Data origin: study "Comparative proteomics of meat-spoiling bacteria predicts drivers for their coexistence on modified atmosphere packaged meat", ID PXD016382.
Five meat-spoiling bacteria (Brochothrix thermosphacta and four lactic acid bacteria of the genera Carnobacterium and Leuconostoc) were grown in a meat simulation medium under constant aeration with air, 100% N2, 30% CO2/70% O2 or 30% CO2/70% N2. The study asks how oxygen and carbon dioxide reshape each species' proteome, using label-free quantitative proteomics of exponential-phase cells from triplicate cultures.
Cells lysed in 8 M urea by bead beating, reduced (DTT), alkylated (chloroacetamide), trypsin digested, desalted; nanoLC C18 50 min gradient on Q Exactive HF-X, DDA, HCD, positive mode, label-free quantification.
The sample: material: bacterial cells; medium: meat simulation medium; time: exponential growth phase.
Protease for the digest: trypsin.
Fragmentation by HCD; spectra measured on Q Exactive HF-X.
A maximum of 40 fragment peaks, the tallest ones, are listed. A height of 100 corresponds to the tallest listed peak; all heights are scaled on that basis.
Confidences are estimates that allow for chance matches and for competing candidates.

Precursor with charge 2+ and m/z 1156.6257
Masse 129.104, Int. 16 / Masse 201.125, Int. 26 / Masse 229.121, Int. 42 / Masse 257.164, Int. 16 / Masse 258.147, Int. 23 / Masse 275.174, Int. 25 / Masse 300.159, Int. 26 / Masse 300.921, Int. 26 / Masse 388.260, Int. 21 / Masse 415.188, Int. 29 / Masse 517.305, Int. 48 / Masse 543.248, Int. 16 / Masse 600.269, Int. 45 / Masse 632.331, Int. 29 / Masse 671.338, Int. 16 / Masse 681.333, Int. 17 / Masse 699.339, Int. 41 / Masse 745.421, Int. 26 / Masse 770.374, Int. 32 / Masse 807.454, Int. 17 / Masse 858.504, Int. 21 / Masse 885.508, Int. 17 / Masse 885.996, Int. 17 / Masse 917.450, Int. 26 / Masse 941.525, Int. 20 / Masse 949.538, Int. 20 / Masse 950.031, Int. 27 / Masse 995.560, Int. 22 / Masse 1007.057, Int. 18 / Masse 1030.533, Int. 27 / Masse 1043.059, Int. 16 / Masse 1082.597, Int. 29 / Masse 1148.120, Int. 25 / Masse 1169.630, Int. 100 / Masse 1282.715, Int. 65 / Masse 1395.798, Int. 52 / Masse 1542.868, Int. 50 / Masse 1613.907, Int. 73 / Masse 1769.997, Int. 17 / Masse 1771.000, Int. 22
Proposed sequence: DLADQGVAFLISSHLLDELQK, 0.99
Modified residues: none
Explained intensity: 92%
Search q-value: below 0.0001
Neutral mass: 2311.237 Da
Explained peaks: 275.174 y2 | 388.260 y3 | 517.305 y4 | 632.331 y5 | 745.421 y6 | 858.504 y7 | 995.560 y8 | 1082.597 y9 | 1169.630 y10 | 1282.715 y11 | 1395.798 y12 | 1542.868 y13 | 1613.907 y14 | 807.454 y14++ | 1769.997 y16 | 885.508 y16++ | 949.538 y17++ | 1007.057 y18++ | 229.121 b2 | 300.159 b3 | 415.188 b4 | 543.248 b5 | 600.269 b6 | 699.339 b7 | 770.374 b8 | 917.450 b9 | 1030.533 b10 | 129.104 y1-H2O | 257.164 y2-H2O | 258.147 y2-NH3 | 681.333 b7-H2O | 201.125 a2 | 1148.120 precursor-NH3++ | 950.031 y17++ isotope | 1771.000 y16 isotope